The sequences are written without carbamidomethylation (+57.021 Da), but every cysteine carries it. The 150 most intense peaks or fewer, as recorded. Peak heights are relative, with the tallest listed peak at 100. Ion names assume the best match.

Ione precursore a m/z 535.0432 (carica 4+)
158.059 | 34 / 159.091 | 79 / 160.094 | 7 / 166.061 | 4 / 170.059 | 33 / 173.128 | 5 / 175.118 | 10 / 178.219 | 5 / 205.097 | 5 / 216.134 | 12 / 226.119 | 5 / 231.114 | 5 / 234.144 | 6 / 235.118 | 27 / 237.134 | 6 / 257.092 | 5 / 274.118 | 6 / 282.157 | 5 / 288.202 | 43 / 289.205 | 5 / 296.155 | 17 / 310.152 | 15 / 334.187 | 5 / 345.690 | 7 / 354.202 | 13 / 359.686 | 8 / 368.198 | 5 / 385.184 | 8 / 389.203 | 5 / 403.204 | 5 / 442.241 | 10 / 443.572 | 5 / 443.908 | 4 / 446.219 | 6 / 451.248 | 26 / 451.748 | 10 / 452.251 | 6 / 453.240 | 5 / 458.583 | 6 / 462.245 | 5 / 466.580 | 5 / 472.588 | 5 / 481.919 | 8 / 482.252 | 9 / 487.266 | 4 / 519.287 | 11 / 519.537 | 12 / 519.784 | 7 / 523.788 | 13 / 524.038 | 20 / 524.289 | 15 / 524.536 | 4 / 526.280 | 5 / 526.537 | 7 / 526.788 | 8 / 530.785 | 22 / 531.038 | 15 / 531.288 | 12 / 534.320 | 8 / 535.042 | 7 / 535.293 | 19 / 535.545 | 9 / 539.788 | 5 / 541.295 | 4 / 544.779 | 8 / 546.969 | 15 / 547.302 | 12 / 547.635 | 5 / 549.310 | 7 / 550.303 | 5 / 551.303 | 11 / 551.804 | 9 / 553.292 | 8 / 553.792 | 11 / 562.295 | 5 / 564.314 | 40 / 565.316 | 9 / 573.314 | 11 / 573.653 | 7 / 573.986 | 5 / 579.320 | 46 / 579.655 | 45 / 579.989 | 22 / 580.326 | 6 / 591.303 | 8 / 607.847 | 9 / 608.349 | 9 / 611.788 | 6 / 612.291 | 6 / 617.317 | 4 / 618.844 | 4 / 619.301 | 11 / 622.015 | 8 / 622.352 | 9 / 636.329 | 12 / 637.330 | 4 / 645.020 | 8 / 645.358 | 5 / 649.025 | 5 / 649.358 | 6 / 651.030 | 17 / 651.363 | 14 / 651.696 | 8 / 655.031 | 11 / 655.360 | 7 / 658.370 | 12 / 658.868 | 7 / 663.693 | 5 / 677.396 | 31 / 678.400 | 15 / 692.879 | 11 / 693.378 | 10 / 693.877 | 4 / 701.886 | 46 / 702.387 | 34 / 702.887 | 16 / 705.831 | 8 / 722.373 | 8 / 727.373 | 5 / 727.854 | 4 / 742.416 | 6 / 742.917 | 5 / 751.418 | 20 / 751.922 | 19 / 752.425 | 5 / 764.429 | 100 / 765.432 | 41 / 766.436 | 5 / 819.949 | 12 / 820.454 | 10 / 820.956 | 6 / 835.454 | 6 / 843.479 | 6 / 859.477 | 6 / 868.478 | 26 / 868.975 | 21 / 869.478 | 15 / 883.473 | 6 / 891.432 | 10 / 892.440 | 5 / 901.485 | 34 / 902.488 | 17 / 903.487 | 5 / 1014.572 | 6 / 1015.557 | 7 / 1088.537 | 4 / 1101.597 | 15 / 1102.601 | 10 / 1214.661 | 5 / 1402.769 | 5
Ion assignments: 175.118 (y_1); 288.202 (y_2); 564.314 (y_4); 677.396 (y_5); 764.429 (y_6); 901.485 (y_7); 451.248 (y_7++); 1014.572 (y_8); 1101.597 (y_9); 551.303 (y_9++); 607.847 (y_10++); 658.370 (y_11++); 1402.769 (y_12); 701.886 (y_12++); 751.418 (y_13++); 819.949 (y_14++); 546.969 (y_14+++); 868.478 (y_15++); 579.320 (y_15+++); 622.015 (y_16+++); 651.030 (y_17+++); 274.118 (b_2); 636.329 (b_5); 368.198 (b_6++); 462.245 (b_8++); 562.295 (b_10++); 618.844 (b_11++); 458.583 (b_12+++); 617.317 (b_16+++); 883.473 (y_7-H2O); 442.241 (y_7-H2O++); 692.879 (y_12-H2O++); 742.416 (y_13-H2O++); 859.477 (y_15-H2O++); 385.184 (b_3-NH3); 619.301 (b_5-NH3); 310.152 (b_5-NH3++); 359.686 (b_6-NH3++); 403.204 (b_7-NH3++); 453.240 (b_8-H2O++); 553.292 (b_10-H2O++); 722.373 (b_13-NH3++); 530.785 (precursor-NH3++++); 535.042 (precursor++++); 216.134 (internal SK); 235.118 (internal PH); 237.134 (internal HV); 334.187 (internal PHV); 389.203 (internal STLS); 159.091 (imm. W); 160.094 (imm. W M+1); 289.205 (y_2 M+1); 451.748 (y_7++ M+1); 452.251 (y_7++ M+2); 531.038 (precursor-NH3++++ M+1); 531.288 (precursor-NH3++++ M+2); 547.302 (y_14+++ M+1); 547.635 (y_14+++ M+2); 551.804 (y_9++ M+1); 565.316 (y_4 M+1); 579.655 (y_15+++ M+1); 579.989 (y_15+++ M+2); 580.326 (y_15+++ M+3); 608.349 (y_10++ M+1); 622.352 (y_16+++ M+1); 637.330 (b_5 M+1); 651.363 (y_17+++ M+1); 651.696 (y_17+++ M+2); 658.868 (y_11++ M+1); 678.400 (y_5 M+1); 693.378 (y_12-H2O++ M+1); 693.877 (y_12-H2O++ M+2); 702.387 (y_12++ M+1); 702.887 (y_12++ M+2); 742.917 (y_13-H2O++ M+1); 751.922 (y_13++ M+1); 752.425 (y_13++ M+2); 765.432 (y_6 M+1); 766.436 (y_6 M+2); 820.454 (y_14++ M+1); 820.956 (y_14++ M+2); 868.975 (y_15++ M+1); 869.478 (y_15++ M+2); 902.488 (y_7 M+1); 903.487 (y_7 M+2); 1102.601 (y_9 M+1)
Candidate: WSKPHVSTLSLHSLFELR, probability 99%
Formula: C99H153N27O26 | Calculated monoisotopic mass: 2136.1480 Da | Matched intensity: 71% | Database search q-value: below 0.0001 | Source protein: Electrogenic sodium bicarbonate cotransporter 4 (SLC4A5, Q9BY07) | Position in protein: 149-166 | Organism: Homo sapiens | Residues whose order the peaks leave open: F15-E16

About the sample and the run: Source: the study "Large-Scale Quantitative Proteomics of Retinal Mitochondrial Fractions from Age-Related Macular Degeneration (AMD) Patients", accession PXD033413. The sample material stems from Homo sapiens. Conditions of this sample: material: retinal pigment epithelium, organelle-enriched fraction; clinical group: no AMD (Minnesota Grading System stage 1). Proteins were subjected to digestion with trypsin. The instrument was Orbitrap Fusion Lumos.